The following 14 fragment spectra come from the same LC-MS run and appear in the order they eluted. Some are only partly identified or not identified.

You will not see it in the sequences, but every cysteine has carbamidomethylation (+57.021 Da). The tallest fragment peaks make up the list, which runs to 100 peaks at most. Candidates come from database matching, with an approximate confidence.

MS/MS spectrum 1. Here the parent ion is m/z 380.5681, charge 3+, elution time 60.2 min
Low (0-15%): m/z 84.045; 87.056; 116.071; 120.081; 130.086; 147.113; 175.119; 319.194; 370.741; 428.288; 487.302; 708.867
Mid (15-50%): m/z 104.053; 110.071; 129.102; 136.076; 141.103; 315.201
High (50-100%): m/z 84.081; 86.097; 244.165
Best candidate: KRLTPDGKPK - tentative
Identified fragments:
| m/z | ion |
|---|---|
| 147.113 | y1 |
| 244.165 | y2 |
| 129.102 | y1-H2O |
| 130.086 | y1-NH3 |
| 84.081 | imm K-NH3 |
| 86.097 | imm L/I |

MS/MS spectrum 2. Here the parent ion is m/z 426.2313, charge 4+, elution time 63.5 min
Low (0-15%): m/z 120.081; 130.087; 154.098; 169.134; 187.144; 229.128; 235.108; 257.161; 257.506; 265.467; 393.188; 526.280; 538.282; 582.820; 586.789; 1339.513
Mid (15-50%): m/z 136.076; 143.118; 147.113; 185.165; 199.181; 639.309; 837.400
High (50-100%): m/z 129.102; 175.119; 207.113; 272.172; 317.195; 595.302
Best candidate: SFGTEKRPTANPVAAR - good
Theoretical neutral mass: 1700.8958 Da | Mass error: +0.2 ppm | From protein: Protein LSM14 homolog car-1 (car-1, Q9XW17) | Residues the ladder does not order: S1-F2, G3-A10, P12-V13
Identified fragments:
| m/z | ion |
|---|---|
| 175.119 | y1 |
| 317.195 | y3 |
| 257.161 | y5++ |
| 235.108 | b2 |
| 538.282 | b10++ |
| 595.302 | b11++ |
| 229.128 | y2-NH3 |
| 586.789 | b11-NH3++ |
| 207.113 | a2 |
| 120.081 | imm F |

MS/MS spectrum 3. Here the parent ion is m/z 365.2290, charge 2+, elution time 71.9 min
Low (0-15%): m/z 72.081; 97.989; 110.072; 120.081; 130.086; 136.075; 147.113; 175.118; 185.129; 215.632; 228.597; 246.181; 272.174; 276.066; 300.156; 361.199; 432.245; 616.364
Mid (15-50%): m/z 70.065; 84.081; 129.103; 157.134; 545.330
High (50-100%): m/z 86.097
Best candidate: LAIGEVK - good
Theoretical neutral mass: 728.4432 Da | Mass error: +0.3 ppm | From protein: Coatomer subunit epsilon (cope-1, O62246) | Residues the ladder does not order: G4-E5
Identified fragments:
| m/z | ion |
|---|---|
| 147.113 | y1 |
| 246.181 | y2 |
| 432.245 | y4 |
| 545.330 | y5 |
| 616.364 | y6 |
| 185.129 | b2 |
| 129.103 | y1-H2O |
| 130.086 | y1-NH3 |
| 157.134 | a2 |
| 300.156 | IGE internal |
| 72.081 | imm V |
| 84.081 | imm K-NH3 |
| 86.097 | imm L/I |

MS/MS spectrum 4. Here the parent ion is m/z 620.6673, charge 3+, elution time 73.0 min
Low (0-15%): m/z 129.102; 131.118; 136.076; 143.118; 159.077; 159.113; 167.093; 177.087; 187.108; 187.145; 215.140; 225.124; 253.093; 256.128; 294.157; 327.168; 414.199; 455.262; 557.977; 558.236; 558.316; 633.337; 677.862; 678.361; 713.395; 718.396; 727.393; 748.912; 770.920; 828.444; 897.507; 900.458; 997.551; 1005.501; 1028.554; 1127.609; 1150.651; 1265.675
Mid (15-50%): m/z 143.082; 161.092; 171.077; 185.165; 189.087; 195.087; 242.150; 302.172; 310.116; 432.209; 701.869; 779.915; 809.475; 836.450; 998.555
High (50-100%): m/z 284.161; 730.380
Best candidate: unassigned

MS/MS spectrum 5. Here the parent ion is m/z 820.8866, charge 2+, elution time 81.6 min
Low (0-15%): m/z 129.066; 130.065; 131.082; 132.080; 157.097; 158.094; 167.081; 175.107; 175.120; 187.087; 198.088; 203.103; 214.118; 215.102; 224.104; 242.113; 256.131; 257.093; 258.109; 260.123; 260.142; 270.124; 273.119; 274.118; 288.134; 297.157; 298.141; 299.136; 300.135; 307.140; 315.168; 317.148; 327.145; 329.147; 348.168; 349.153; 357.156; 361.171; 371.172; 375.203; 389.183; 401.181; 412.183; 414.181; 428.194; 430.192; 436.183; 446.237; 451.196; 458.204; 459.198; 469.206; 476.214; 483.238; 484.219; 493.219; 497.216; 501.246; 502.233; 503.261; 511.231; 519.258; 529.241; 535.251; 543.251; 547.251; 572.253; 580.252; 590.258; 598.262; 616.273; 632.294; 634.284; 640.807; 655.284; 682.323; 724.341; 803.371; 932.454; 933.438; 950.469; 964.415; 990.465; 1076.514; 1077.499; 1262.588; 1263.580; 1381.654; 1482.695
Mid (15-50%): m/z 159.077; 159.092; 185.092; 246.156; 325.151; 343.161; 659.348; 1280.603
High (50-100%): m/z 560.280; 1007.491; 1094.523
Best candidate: no peptide assigned

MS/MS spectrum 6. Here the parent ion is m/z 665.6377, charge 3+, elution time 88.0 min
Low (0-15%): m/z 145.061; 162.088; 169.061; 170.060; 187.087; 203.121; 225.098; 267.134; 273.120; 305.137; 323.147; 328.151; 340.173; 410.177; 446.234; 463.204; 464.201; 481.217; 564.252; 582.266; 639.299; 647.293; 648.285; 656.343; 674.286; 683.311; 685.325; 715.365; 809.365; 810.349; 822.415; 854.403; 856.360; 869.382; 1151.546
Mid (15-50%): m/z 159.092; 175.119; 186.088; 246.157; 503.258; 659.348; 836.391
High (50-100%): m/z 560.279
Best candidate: not identified

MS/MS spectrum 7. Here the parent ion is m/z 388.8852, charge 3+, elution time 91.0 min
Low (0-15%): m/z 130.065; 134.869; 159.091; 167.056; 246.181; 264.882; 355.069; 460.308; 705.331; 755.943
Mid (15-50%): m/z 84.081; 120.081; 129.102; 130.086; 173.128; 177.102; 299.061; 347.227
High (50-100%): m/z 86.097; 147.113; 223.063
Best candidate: GFKGEWITVK - good
Theoretical neutral mass: 1163.6339 Da | Mass error: -0.1 ppm | From protein: Apyrase apy-1 (apy-1, Q19202) | Residues the ladder does not order: G1-W6
Identified fragments:
| m/z | ion |
|---|---|
| 147.113 | y1 |
| 246.181 | y2 |
| 347.227 | y3 |
| 460.308 | y4 |
| 705.331 | b6 |
| 129.102 | y1-H2O |
| 130.086 | y1-NH3 |
| 177.102 | a2 |
| 84.081 | imm K-NH3 |
| 86.097 | imm L/I |
| 120.081 | imm F |
| 159.091 | imm W |

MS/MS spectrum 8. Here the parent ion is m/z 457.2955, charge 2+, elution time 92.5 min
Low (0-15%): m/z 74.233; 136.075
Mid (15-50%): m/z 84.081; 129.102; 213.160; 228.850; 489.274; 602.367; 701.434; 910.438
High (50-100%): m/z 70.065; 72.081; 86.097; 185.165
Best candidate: VIVLGSIGR - fair
Identified fragments:
| m/z | ion |
|---|---|
| 489.274 | y5 |
| 602.367 | y6 |
| 701.434 | y7 |
| 213.160 | b2 |
| 185.165 | a2 |
| 72.081 | imm V |
| 86.097 | imm L/I |

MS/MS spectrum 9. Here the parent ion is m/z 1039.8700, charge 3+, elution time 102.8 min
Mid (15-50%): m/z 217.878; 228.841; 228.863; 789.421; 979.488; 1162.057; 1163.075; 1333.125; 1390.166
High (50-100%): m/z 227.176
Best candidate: ILLNGANVTTYTSNTHGSGSGIAVGGVVGGSTR - tentative
Identified fragments:
| m/z | ion |
|---|---|
| 789.421 | y9 |
| 979.488 | y22++ |
| 1162.057 | y25++ |
| 227.176 | b2 |

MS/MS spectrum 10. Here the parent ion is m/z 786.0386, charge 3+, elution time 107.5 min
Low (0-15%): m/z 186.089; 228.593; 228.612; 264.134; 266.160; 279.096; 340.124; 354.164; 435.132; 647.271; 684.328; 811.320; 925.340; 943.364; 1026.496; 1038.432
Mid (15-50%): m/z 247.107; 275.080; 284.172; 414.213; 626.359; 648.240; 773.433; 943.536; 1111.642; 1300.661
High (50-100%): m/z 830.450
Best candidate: none found

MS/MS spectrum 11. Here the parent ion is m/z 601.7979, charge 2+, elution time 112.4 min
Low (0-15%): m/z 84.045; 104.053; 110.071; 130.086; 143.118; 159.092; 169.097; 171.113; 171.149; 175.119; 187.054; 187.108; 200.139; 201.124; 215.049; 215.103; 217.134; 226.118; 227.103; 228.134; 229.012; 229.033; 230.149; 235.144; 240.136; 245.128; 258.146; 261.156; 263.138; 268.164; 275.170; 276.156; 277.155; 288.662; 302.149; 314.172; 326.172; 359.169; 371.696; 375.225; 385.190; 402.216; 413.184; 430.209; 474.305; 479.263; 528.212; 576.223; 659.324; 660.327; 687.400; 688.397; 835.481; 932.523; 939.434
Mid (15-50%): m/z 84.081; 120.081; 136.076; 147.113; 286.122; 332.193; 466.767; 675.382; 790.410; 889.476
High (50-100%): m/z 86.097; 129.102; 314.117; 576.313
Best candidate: none found

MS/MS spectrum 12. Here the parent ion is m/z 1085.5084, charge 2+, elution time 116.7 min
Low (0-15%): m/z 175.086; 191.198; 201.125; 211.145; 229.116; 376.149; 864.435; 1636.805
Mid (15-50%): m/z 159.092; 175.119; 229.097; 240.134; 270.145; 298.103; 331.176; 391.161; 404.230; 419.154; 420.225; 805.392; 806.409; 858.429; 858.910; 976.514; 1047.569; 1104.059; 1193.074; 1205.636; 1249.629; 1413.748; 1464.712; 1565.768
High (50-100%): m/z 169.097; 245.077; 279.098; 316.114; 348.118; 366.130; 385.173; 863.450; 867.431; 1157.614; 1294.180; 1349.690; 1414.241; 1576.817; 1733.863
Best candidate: no confident match

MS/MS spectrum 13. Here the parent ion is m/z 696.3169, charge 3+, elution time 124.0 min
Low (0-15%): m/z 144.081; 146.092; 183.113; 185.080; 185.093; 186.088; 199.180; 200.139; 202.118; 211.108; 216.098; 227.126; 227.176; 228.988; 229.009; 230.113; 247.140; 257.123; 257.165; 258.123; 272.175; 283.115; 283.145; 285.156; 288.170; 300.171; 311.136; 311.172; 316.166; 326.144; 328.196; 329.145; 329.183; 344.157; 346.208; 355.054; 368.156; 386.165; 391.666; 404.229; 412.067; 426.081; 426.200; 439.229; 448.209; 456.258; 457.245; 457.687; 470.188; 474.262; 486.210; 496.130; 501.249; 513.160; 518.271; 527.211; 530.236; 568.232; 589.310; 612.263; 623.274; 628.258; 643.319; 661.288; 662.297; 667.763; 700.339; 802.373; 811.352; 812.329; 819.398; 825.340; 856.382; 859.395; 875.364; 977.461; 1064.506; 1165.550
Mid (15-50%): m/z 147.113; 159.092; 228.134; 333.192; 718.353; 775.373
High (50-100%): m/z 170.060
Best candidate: no peptide assigned

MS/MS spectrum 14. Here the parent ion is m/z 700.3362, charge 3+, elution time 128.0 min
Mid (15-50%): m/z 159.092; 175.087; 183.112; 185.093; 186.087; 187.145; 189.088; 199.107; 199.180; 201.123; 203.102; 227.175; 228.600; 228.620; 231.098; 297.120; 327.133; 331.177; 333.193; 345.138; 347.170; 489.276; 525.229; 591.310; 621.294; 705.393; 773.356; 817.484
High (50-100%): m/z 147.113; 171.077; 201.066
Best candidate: unassigned

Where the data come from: Source species: Caenorhabditis elegans. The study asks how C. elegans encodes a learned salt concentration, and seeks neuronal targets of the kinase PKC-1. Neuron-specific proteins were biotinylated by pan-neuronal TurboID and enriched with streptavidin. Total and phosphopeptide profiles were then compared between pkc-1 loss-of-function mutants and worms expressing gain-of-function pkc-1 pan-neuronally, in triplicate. Conditions of this sample: material: whole animals, neuronal proteins labelled by TurboID; genotype: pan-neuronal pkc-1(A160E) gain of function; pan-neuronal TurboID; time: young adult; extract: streptavidin-enriched proteins, total peptides. Digest: trypsin. Note that the data were acquired on Q Exactive HF with HCD fragmentation.